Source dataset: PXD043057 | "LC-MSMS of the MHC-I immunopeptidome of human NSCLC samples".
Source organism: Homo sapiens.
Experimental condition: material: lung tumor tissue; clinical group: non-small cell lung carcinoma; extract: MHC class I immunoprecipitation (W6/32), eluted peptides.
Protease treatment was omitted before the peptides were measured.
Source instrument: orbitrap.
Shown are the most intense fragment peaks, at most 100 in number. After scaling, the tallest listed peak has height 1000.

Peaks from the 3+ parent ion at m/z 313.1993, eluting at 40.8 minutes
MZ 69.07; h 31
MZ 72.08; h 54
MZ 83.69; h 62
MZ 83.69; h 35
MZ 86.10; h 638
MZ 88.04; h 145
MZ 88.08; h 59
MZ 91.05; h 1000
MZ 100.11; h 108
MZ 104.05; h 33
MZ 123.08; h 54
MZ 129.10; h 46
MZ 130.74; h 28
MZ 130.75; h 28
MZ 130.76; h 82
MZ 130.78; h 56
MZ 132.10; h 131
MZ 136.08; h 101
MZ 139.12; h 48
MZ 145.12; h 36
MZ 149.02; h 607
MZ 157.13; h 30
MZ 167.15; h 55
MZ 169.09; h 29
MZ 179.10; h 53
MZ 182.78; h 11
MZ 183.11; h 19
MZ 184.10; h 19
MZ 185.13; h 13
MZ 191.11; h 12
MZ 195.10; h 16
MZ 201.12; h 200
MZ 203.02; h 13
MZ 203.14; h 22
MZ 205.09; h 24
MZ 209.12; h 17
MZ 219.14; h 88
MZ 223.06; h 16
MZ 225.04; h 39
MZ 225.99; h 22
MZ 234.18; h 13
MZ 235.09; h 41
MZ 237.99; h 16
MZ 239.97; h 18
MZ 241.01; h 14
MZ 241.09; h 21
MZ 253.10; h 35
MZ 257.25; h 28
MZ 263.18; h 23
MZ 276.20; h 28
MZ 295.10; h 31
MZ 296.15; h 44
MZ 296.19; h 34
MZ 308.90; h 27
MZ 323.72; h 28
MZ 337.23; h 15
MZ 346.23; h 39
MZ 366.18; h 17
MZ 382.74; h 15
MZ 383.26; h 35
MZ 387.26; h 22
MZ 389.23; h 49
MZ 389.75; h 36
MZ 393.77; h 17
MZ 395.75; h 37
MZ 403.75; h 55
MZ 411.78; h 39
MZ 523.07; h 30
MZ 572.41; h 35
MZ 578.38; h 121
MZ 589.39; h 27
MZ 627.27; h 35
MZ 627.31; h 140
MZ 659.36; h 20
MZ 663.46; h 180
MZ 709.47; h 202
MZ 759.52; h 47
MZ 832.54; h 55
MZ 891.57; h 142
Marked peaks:
m/z 132.10: y1 +L
m/z 203.14: y2 +A
m/z 572.41: y5 +KKI
m/z 709.47: y6 +H
m/z 411.78: y7²⁺ +I
m/z 366.18: b3 +DIH
m/z 403.75: b7²⁺
m/z 185.13: y2-H2O
m/z 88.04: a1
m/z 201.12: a2
m/z 86.10: immonium L/I
Possible peptides:
- DIHKKIAL 98%
Intensity explained: 25% | Backbone bonds with an ion: 5 of 7 | Protein match: Dystroglycan 1 (DAG1, Q14118) | Position in protein: 622-629 | Neutral mass: 936.576 Da | Order taken from the database: K4-I6